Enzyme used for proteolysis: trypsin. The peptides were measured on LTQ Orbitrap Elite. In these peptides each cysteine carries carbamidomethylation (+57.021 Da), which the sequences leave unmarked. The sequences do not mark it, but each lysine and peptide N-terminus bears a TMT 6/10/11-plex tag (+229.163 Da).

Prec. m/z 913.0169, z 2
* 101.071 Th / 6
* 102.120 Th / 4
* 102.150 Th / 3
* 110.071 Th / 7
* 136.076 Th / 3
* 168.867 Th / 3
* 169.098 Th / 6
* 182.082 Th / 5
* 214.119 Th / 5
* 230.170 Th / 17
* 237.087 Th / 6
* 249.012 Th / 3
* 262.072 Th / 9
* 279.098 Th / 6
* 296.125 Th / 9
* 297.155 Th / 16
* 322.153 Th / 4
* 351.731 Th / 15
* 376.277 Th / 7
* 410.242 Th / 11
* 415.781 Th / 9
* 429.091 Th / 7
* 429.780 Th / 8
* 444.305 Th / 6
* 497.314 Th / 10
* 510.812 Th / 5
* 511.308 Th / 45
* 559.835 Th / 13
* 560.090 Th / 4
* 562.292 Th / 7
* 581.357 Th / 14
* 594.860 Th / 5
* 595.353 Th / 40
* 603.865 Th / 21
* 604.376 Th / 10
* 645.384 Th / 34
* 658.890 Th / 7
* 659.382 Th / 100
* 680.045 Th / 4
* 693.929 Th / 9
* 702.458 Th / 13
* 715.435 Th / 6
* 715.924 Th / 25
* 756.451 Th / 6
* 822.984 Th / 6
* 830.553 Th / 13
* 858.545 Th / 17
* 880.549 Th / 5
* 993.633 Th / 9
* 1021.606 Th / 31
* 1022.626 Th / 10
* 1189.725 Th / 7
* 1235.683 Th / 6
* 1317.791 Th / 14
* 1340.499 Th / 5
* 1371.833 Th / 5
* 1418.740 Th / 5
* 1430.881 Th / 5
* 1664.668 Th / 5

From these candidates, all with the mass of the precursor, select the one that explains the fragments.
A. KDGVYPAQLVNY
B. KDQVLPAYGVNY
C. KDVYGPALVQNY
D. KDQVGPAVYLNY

Best fit: A
For the b and y ions, the match counts are 9 for A, 4 for B, 6 for C and 3 for D.

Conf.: 99%
Annotated peaks:
b8^2: 659.382
b7^2: 595.353
b5: 1021.606
b9^2: 715.924
b4: 858.545
tag ion: 230.170
internal PAQ: 297.155
b6^2: 559.835
a4: 830.553
b2: 702.458
internal PAQL: 410.242
y2: 296.125
b10-H2O^2: 756.451
y2-NH3: 279.098
Q immonium: 101.071
y1: 182.082
Y immonium: 136.076